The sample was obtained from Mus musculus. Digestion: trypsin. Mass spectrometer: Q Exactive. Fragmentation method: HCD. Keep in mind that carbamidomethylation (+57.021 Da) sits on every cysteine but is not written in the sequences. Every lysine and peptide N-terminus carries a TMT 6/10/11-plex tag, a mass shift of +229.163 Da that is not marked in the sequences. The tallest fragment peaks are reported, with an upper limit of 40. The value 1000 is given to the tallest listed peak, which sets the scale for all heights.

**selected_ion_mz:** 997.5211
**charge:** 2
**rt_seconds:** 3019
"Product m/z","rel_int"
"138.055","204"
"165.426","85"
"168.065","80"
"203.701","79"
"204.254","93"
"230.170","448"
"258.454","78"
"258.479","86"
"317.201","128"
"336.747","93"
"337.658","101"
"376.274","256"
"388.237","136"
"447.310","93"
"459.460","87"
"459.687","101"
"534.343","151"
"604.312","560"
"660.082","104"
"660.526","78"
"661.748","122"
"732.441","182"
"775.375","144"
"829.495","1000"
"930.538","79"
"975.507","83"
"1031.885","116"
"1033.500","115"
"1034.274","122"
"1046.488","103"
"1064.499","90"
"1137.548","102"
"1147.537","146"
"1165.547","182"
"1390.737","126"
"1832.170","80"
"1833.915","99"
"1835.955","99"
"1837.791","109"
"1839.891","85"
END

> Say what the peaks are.
230.170 intact tag, 317.201 b1, 376.274 y1, 388.237 b2, 447.310 y2, 534.343 y3, 604.312 b4, 732.441 y5, 775.375 b6, 829.495 y6, 930.538 y7, 1046.488 b9-H2O, 1064.499 b9, 1137.548 a10, 1147.537 b10-H2O, 1165.547 b10, 1390.737 y12

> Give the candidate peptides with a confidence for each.
SATDGNTSTTPPTSAK, near certain

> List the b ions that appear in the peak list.
b1, b2, b4, b6, b9 and b10.

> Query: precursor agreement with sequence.
Compared with the calculated m/z (997.5258), the error amounts to -4.7 ppm.

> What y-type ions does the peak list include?
y1, y2, y3, y5, y6, y7 and y12.

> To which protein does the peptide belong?
Cullin-4B (Cul4b, A2A432), residues 97 to 112.